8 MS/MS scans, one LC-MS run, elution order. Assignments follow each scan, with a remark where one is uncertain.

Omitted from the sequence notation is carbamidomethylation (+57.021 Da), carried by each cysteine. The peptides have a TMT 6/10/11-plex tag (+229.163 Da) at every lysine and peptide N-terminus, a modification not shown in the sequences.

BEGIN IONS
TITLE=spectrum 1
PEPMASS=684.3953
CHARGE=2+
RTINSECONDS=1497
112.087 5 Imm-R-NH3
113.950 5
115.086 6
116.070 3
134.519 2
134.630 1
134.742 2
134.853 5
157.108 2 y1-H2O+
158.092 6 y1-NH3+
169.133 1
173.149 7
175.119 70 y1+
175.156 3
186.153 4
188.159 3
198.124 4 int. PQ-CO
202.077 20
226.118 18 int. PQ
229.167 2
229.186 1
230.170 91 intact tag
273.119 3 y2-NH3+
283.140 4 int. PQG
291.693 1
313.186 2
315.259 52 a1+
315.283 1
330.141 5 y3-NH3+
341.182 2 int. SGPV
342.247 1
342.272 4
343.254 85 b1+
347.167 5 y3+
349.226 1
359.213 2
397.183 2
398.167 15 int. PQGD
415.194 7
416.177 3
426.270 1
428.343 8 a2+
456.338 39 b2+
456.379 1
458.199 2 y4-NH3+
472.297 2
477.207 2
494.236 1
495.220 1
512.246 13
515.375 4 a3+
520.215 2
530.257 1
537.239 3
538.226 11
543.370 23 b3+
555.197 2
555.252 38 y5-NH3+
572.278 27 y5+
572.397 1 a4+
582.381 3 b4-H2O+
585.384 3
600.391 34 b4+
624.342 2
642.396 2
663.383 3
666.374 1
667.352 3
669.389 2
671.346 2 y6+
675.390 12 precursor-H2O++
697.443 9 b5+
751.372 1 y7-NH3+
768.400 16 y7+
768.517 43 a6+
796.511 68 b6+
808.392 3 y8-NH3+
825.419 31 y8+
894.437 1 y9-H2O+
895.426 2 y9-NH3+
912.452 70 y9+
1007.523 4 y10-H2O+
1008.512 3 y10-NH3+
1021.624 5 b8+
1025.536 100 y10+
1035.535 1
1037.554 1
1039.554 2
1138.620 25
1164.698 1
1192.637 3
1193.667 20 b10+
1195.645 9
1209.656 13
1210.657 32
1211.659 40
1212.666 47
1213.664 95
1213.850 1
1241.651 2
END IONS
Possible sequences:
1. IISGPVPQGDR, probability 0.99

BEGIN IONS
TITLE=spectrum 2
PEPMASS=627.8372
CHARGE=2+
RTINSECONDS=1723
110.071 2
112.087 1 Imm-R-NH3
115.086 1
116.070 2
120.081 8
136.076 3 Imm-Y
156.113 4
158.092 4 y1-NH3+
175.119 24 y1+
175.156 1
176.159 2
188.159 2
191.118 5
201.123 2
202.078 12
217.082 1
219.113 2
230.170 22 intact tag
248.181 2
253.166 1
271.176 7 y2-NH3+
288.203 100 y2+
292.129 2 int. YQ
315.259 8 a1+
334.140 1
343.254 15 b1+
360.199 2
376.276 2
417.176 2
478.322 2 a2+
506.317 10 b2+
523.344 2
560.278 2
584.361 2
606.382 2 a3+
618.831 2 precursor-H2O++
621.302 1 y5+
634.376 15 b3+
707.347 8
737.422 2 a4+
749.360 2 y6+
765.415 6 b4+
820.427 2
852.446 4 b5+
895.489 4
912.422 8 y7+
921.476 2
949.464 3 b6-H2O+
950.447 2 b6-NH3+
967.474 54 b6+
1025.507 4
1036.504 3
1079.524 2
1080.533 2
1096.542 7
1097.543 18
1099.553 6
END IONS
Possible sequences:
1. LYQMSDIR, probability 0.99

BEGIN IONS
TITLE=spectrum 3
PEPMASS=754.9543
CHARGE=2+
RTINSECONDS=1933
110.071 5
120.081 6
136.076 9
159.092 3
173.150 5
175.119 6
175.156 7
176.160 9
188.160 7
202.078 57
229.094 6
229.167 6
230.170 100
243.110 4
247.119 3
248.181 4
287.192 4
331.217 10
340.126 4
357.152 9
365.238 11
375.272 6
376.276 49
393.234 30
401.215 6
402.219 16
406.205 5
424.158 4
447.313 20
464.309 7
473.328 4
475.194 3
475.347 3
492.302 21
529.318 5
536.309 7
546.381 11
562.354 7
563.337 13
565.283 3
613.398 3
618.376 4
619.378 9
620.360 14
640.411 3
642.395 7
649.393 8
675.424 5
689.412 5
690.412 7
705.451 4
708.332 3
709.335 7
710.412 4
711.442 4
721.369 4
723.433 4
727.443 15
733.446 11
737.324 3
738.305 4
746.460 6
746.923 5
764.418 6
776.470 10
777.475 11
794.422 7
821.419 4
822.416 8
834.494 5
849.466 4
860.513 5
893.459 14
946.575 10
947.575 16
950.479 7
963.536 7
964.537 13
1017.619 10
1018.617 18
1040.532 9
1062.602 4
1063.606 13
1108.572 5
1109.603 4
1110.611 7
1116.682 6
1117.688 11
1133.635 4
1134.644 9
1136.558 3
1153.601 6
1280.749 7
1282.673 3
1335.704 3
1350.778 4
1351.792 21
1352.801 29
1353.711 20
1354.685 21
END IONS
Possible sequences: no reliable match

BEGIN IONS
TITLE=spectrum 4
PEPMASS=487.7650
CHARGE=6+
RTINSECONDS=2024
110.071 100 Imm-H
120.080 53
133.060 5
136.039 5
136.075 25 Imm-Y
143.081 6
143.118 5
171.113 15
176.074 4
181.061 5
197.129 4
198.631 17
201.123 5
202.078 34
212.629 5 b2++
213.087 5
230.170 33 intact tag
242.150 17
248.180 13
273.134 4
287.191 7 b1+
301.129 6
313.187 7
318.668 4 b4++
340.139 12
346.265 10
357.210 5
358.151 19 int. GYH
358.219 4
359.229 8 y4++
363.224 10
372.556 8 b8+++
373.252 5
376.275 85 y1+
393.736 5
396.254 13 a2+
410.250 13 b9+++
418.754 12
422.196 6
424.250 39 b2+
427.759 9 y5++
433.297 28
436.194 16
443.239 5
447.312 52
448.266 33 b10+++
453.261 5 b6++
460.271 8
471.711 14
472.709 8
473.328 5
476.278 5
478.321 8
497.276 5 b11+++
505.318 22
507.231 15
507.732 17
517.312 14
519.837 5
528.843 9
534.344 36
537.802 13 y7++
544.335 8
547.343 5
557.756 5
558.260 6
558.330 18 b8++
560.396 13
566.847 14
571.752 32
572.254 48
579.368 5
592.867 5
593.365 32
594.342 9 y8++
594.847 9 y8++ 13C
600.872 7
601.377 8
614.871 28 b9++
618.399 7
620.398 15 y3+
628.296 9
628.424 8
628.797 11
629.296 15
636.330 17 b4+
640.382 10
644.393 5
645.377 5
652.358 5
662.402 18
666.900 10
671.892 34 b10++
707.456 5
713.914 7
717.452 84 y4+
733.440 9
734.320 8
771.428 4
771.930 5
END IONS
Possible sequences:
1. GHPDLRPILNM[Oxidation]EDLGYHPMLK as its M+1 isotope, probability 0.99

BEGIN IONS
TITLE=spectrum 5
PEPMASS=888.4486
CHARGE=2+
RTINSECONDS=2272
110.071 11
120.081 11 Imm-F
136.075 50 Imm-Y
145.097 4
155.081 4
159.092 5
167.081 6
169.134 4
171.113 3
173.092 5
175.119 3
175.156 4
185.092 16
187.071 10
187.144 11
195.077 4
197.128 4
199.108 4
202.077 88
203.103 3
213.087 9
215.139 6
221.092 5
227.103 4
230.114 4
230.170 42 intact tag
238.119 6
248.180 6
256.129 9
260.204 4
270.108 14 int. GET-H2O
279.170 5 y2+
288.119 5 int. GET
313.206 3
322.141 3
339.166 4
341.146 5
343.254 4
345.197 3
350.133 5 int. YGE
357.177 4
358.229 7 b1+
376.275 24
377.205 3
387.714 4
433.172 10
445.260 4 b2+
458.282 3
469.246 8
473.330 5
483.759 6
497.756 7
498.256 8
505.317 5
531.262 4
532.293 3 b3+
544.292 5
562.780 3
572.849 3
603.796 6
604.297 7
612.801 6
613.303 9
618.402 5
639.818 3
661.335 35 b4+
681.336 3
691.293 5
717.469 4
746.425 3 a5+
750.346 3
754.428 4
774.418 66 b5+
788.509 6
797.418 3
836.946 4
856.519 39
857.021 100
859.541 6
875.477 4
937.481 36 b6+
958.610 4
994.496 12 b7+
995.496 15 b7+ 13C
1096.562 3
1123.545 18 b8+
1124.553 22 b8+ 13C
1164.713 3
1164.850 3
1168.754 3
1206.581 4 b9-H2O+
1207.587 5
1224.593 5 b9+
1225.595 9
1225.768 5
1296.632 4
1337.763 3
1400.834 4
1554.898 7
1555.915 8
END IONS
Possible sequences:
1. QSSEIYGETATTLF, probability 0.99

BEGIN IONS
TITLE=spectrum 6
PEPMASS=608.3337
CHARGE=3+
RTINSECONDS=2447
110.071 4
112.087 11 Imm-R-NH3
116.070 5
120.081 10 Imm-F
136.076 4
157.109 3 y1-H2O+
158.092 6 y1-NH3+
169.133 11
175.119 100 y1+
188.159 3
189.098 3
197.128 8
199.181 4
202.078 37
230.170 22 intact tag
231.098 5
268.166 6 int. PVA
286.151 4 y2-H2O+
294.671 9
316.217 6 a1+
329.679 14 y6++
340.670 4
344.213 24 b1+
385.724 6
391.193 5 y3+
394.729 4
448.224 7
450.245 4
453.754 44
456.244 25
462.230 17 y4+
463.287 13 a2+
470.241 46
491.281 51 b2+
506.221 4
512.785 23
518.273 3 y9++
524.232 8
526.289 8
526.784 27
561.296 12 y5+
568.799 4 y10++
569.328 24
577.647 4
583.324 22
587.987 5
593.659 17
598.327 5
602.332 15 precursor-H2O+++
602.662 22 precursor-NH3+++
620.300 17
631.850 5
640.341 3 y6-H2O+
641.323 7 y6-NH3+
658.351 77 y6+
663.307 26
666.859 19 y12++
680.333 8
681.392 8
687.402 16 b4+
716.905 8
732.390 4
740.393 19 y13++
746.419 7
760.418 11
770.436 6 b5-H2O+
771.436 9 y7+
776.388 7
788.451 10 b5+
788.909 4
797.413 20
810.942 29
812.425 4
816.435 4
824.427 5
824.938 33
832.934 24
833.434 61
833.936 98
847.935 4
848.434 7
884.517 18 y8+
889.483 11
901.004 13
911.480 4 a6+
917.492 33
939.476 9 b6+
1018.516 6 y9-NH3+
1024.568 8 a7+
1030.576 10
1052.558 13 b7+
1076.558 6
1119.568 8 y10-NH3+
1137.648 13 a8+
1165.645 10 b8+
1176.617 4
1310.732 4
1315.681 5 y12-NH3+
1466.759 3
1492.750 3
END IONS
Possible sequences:
1. NFPVTELIPVASER with a sodium ion in place of a proton (+21.982 Da); the site is not settled, probability 0.90

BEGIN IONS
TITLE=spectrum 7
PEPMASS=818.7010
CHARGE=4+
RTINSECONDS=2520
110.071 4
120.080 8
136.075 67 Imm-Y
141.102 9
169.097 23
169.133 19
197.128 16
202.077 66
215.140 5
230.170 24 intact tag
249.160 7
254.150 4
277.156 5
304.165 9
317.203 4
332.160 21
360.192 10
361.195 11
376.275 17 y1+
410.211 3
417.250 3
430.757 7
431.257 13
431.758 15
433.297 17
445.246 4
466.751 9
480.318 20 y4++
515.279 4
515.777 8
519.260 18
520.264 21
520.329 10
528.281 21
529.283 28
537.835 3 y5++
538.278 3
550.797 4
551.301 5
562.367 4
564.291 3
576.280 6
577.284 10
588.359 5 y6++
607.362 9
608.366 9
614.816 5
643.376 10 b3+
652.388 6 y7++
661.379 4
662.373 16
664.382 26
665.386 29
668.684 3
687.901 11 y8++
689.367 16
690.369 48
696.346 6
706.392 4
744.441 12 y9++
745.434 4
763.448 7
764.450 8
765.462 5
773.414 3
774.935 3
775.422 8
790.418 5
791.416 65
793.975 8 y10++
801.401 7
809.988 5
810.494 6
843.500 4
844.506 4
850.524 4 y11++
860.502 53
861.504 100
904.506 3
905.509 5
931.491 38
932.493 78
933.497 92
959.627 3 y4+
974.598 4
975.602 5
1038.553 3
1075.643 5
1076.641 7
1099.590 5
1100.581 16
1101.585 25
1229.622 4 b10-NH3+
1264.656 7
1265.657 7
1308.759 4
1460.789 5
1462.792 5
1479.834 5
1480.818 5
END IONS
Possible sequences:
1. NWITN[Deamidated]GGTATYYIVIAQTDPEKK, probability 0.75

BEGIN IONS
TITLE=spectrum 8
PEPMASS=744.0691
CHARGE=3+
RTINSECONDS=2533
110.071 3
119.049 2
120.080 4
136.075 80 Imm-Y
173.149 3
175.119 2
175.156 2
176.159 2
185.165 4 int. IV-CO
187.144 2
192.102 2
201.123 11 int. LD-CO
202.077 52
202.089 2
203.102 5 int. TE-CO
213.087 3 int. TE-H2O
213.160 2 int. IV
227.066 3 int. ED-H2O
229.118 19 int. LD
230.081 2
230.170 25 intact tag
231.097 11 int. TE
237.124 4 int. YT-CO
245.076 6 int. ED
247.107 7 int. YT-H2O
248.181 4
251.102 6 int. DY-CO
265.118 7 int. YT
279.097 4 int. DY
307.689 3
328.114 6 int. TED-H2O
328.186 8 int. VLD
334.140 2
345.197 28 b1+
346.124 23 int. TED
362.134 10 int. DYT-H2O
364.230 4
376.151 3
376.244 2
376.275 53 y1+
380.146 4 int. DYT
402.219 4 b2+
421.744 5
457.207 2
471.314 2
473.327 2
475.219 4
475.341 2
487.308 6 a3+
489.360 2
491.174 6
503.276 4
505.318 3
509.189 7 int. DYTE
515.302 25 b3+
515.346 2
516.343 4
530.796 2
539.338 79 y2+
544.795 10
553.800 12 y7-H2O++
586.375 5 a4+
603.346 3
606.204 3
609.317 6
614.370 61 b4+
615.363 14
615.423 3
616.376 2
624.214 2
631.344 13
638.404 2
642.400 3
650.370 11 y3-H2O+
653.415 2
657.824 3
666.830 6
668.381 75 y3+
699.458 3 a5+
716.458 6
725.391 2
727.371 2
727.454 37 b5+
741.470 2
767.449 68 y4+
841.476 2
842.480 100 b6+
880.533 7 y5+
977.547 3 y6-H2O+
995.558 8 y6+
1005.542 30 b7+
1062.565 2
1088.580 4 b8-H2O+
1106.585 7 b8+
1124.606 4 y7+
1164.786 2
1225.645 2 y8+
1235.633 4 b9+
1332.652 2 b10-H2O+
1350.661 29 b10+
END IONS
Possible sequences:
1. N[Deamidated]GIVLDYTEDIVEYK, probability 0.99

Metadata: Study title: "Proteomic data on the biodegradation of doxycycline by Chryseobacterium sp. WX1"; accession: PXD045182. Sample: Chryseobacterium sp. P567. Recorded for this sample: strain: WX1; material: cells; time: 24 h; medium: doxycycline degradation medium. Digestion enzyme: trypsin. Data were collected with HCD fragmentation on Orbitrap Exploris 480.